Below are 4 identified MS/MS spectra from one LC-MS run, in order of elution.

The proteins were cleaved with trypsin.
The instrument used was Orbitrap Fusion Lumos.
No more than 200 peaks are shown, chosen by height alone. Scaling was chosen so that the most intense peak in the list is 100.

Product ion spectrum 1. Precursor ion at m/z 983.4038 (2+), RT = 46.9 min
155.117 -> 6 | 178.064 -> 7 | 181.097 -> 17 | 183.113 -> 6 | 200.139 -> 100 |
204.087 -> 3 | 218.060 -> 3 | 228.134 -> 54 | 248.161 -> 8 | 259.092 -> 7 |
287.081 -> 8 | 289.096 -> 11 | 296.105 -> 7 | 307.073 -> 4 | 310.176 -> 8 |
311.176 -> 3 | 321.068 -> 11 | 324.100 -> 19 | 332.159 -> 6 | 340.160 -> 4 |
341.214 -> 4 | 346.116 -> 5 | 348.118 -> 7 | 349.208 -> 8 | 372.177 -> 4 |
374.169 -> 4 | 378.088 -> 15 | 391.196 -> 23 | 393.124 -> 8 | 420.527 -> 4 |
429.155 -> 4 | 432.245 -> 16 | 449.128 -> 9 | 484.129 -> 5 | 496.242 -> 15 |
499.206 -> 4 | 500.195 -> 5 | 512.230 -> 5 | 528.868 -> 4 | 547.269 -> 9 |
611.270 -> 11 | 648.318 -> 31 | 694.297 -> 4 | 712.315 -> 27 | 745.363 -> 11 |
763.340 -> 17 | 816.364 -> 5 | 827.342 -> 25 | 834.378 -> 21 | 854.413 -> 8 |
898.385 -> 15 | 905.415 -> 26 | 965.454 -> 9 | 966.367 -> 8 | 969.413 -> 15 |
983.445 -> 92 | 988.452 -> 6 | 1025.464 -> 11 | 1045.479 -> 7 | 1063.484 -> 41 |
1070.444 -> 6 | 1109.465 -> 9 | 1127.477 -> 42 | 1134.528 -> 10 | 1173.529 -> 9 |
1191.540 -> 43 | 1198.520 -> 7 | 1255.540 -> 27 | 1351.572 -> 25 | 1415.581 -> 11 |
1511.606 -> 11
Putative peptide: NIYC[Carbamidomethyl]C[Carbamidomethyl]GAGTAADTDM[Oxidation]TTK
How sure: 0.99
Fragment ions: 200.139 -> a2, 218.060 -> int(C[Carbamidomethyl]G), 228.134 -> b2, 248.161 -> y2, 289.096 -> int(C[Carbamidomethyl]GA), 296.105 -> int(YC[Carbamidomethyl]-CO), 321.068 -> int(C[Carbamidomethyl]C[Carbamidomethyl]), 324.100 -> int(YC[Carbamidomethyl]), 346.116 -> int(C[Carbamidomethyl]GAG), 349.208 -> y3, 374.169 -> b3-NH3, 378.088 -> int(C[Carbamidomethyl]C[Carbamidomethyl]G), 391.196 -> b3, 432.245 -> y4-CH4SO, 449.128 -> int(C[Carbamidomethyl]C[Carbamidomethyl]GA), 484.129 -> int(YC[Carbamidomethyl]C[Carbamidomethyl]), 496.242 -> y4, 547.269 -> y5-CH4SO, 611.270 -> y5, 648.318 -> y6-CH4SO, 694.297 -> y6-H2O, 712.315 -> y6, 763.340 -> y7-CH4SO, 827.342 -> y7, 834.378 -> y8-CH4SO, 898.385 -> y8, 905.415 -> y9-CH4SO, 969.413 -> y9, 1063.484 -> y11-CH4SO, 1109.465 -> y11-H2O, 1127.477 -> y11, 1134.528 -> y12-CH4SO, 1191.540 -> y13-CH4SO, 1198.520 -> y12, 1255.540 -> y13, 1351.572 -> y14-CH4SO, 1415.581 -> y14, 1511.606 -> y15-CH4SO

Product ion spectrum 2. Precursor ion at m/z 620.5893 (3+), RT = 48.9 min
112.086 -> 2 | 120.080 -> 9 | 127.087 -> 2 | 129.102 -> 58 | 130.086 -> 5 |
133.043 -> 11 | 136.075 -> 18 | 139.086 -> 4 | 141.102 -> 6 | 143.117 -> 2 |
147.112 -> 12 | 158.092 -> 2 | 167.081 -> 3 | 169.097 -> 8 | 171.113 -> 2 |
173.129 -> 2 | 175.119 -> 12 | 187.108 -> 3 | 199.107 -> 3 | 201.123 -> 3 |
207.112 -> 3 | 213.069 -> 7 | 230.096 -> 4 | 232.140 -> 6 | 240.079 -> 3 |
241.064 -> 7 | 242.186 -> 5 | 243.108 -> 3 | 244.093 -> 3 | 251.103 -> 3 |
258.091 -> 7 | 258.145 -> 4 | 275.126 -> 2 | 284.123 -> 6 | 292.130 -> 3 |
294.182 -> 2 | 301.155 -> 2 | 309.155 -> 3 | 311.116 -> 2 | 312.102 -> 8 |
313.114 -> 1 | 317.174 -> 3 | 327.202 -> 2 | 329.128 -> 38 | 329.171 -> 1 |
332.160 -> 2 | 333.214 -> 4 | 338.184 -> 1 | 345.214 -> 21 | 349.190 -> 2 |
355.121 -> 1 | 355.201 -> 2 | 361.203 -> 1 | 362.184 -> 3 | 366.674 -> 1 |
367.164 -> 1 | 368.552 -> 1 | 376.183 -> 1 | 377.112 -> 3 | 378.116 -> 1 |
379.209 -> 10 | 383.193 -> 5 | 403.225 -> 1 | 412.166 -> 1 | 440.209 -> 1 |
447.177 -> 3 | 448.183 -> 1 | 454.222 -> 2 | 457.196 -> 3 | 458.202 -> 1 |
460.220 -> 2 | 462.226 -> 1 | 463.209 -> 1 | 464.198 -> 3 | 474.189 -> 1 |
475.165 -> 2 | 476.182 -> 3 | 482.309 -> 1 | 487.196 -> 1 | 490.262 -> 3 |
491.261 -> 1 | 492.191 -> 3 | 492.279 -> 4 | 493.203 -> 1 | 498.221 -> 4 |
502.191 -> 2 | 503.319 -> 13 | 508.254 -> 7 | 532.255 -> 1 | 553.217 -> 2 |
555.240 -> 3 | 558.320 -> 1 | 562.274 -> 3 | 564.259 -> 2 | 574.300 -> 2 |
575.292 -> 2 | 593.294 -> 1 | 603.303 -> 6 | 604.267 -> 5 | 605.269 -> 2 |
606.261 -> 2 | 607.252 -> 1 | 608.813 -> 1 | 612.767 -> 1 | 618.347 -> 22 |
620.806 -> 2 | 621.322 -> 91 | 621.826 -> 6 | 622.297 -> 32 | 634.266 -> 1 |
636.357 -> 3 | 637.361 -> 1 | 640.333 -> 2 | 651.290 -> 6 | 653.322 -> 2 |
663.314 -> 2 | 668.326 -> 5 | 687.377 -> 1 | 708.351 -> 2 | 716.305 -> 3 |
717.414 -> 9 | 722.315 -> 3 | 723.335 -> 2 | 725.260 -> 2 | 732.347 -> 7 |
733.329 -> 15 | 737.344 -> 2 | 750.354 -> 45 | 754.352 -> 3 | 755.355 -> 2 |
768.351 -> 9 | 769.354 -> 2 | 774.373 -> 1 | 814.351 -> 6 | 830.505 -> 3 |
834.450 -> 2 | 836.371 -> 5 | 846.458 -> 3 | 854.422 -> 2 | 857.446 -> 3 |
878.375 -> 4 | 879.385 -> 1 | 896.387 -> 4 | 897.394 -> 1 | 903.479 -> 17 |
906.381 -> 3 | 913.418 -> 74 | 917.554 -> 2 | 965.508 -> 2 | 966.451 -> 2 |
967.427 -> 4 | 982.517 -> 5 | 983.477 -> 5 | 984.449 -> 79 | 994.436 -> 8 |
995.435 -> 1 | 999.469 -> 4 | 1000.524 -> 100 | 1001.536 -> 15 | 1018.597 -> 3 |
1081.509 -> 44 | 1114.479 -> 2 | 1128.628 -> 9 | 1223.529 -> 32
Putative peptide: DM[Oxidation]NVNC[Carbamidomethyl]GDGIDYSQQK
How sure: 0.90
Fragment ions: 129.102 -> y1-H2O, 130.086 -> y1-NH3, 133.043 -> imm(C(cam)), 136.075 -> imm(Y), 147.112 -> y1, 258.145 -> y2-NH3, 313.114 -> b3-CH4SO, 377.112 -> b3, 378.116 -> b3 isotope, 403.225 -> y3, 448.183 -> a4, 476.182 -> b4, 490.262 -> y4, 491.261 -> y4 isotope, 653.322 -> y5, 768.351 -> y6, 769.354 -> y6 isotope
Probable co-eluting peptide: C[Carbamidomethyl]PAYQNEFGR, 2+, precursor 621.27. Ions: 175.119 -> y1, 232.140 -> y2, 258.091 -> b2, 329.128 -> b3, 379.209 -> y3, 492.191 -> b4, 508.254 -> y4, 622.297 -> y5, 750.354 -> y6, 913.418 -> y7, 984.449 -> y8, 1081.509 -> y9

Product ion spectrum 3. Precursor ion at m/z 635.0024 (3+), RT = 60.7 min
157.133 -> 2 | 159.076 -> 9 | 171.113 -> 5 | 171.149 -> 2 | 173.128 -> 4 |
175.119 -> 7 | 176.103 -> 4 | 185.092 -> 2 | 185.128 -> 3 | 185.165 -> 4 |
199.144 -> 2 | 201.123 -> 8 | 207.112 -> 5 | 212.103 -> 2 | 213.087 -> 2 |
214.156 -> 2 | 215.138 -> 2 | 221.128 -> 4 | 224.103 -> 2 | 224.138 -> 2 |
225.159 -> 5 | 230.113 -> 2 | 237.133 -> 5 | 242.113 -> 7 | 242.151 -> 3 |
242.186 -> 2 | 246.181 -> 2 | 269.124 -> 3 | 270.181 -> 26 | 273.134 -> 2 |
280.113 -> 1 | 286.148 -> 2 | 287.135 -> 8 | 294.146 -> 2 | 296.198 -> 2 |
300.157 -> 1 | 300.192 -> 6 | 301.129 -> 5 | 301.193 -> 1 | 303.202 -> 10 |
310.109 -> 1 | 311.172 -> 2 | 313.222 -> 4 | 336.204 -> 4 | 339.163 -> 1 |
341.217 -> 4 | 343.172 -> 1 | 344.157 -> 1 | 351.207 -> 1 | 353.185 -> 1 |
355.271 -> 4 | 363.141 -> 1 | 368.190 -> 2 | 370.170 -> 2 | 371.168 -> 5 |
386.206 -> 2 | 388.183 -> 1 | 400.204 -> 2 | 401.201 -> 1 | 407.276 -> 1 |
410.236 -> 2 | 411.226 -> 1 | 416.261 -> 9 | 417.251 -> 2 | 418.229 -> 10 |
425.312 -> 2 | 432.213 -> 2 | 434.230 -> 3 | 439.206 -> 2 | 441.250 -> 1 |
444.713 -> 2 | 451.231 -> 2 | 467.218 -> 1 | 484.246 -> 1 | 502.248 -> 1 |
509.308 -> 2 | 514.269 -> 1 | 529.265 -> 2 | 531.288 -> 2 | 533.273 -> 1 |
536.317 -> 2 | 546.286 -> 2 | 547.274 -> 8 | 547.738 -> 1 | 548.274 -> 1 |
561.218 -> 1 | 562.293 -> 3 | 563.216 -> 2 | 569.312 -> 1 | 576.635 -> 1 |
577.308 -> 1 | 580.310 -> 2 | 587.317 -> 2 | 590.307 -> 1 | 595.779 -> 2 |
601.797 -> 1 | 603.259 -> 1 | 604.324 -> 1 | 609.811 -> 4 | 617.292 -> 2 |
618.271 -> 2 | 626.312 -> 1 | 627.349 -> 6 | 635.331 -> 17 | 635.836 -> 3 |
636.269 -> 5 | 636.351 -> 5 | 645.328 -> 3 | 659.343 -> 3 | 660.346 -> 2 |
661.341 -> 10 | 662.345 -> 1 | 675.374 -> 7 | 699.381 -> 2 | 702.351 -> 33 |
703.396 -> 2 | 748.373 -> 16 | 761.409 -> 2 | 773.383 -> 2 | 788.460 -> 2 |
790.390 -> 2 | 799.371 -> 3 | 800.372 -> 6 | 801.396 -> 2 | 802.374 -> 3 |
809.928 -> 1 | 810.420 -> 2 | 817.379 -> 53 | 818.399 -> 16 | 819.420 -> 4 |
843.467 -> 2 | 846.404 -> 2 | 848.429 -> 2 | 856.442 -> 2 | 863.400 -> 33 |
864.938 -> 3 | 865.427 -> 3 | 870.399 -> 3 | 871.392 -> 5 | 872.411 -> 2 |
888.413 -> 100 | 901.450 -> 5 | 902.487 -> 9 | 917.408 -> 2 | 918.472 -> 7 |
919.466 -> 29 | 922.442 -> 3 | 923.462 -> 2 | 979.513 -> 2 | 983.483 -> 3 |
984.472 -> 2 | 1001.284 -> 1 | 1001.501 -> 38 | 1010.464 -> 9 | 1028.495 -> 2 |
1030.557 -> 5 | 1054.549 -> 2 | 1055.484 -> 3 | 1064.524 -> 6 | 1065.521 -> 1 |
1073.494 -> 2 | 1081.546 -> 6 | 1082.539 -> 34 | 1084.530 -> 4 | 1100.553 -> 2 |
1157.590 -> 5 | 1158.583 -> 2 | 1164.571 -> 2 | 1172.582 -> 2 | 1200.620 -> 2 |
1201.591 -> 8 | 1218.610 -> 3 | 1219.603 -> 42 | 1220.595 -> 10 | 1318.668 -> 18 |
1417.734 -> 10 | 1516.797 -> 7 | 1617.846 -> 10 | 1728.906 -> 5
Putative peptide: TGQTVVVHYTGTLENGVK
How sure: 0.90
Fragment ions: 159.076 -> b2, 246.181 -> y2, 269.124 -> b3-H2O, 287.135 -> b3, 303.202 -> y3, 370.170 -> b4-H2O, 388.183 -> b4, 451.231 -> y9-NH3++, 529.265 -> y5-NH3, 546.286 -> y5, 609.811 -> y11++, 659.343 -> y12++, 1064.524 -> y10-NH3, 1065.521 -> y10-NH3 isotope, 1081.546 -> y10, 1201.591 -> y11-NH3, 1218.610 -> y11

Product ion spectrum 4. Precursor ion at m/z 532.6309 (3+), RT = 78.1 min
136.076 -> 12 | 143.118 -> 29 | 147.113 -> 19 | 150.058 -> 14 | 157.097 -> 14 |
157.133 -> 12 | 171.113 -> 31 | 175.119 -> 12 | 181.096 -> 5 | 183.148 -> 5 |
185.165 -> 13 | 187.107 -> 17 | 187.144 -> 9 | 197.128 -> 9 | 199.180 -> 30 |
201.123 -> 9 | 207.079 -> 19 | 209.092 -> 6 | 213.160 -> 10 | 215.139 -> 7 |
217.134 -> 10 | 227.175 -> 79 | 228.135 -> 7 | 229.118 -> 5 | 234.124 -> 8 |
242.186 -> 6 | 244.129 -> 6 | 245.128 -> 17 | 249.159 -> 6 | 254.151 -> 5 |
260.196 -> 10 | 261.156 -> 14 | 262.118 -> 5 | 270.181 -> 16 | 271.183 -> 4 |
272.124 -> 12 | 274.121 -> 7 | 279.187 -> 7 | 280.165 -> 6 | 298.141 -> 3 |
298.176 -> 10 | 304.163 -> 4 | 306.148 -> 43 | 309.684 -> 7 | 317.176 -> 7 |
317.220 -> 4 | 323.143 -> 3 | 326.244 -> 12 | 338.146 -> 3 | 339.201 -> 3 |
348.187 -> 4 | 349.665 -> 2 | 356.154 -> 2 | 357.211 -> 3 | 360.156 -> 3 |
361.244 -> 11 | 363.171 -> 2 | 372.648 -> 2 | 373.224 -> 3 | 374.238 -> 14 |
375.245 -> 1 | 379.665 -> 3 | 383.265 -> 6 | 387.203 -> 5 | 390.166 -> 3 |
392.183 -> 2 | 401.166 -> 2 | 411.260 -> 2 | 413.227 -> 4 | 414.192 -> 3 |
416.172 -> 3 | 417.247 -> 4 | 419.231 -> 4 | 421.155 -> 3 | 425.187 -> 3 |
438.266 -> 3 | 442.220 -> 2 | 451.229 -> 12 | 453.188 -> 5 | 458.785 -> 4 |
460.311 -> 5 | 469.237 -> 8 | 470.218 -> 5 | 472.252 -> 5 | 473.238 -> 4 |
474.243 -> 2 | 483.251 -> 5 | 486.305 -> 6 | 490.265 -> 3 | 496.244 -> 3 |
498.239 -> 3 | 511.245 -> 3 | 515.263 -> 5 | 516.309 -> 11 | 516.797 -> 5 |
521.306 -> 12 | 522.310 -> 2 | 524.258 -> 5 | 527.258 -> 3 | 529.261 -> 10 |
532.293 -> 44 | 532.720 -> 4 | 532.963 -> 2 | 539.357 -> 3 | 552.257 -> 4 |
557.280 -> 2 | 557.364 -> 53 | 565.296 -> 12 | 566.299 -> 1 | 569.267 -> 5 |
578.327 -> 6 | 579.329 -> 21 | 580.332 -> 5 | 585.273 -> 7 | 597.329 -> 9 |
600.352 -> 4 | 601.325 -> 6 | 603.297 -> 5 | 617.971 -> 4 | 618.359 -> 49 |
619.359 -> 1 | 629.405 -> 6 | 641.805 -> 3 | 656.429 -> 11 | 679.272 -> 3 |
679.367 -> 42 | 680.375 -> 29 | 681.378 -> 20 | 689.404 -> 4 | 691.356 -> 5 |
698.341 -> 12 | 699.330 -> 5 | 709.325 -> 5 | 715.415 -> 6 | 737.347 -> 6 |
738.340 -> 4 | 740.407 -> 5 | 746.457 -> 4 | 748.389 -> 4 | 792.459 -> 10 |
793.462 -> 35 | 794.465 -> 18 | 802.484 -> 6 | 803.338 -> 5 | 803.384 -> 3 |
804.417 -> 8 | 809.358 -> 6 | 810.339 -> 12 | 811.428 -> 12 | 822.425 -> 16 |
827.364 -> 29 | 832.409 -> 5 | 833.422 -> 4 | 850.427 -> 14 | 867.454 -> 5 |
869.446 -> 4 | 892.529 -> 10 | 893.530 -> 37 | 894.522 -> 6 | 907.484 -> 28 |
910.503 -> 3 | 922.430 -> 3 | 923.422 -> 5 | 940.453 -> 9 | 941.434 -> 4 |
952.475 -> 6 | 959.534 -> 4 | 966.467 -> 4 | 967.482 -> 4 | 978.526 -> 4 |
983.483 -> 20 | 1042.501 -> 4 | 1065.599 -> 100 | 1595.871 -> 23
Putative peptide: QGHFVEEIVPVTIK
How sure: 0.90
Fragment ions: 147.113 -> y1, 242.186 -> y2-H2O, 260.196 -> y2, 270.181 -> y5-H2O++, 279.187 -> y5++, 323.143 -> b3, 349.665 -> b6++, 361.244 -> y3, 414.192 -> b7++, 442.220 -> a4, 453.188 -> b4-NH3, 460.311 -> y4, 470.218 -> b4, 539.357 -> y5-H2O, 552.257 -> b5-NH3, 557.364 -> y5, 656.429 -> y6, 809.358 -> b7-H2O, 810.339 -> b7-NH3, 827.364 -> b7, 922.430 -> b8-H2O, 923.422 -> b8-NH3, 940.453 -> b8, 1595.871 -> parent